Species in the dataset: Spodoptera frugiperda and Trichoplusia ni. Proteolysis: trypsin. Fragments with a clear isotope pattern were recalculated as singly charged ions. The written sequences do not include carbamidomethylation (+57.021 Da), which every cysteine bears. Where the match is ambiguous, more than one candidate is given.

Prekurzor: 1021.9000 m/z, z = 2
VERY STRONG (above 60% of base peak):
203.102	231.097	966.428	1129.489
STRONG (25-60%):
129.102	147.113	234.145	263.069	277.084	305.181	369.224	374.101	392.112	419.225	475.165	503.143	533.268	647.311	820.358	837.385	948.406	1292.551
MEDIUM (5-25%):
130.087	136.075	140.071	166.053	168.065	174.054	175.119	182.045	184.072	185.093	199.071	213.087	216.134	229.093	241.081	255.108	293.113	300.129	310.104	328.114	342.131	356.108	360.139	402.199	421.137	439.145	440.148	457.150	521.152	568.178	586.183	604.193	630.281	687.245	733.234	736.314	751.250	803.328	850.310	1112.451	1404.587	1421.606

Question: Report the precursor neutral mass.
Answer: 2041.785 Da, where the mass equals 2 times (m/z − 1.00728).

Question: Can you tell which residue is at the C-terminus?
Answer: Lysine (K)

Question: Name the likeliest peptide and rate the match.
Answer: TEEDM[Oxidation]EYYEW[Trp->Kynurenin]NNNASK [90%]

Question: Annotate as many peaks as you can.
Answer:
mz,ion
231.097,b2
1129.489,y9
203.102,a2
966.428,y8
837.385,y7
374.101,internal EDM[Oxidation]-H2O
647.311,y6
1292.551,y10
234.145,y2
392.112,internal EDM[Oxidation]
533.268,y5
277.084,internal M[Oxidation]E
305.181,y3
475.165,b4
419.225,y4
263.069,internal DM[Oxidation]
820.358,y7-NH3
129.102,y1-H2O
147.113,y1
136.075,imm(Y)
342.131,b3-H2O
130.087,y1-NH3
440.148,internal M[Oxidation]EY
360.139,b3
213.087,b2-H2O
1421.606,y11
850.310,b7-CH4SO
630.281,y6-NH3
293.113,internal EY
604.193,b5-H2O
687.245,b6-CH4SO
229.093,internal NN
751.250,b6
300.129,internal NNA
733.234,b6-H2O
216.134,y2-H2O
521.152,internal EEDM[Oxidation]
402.199,y4-NH3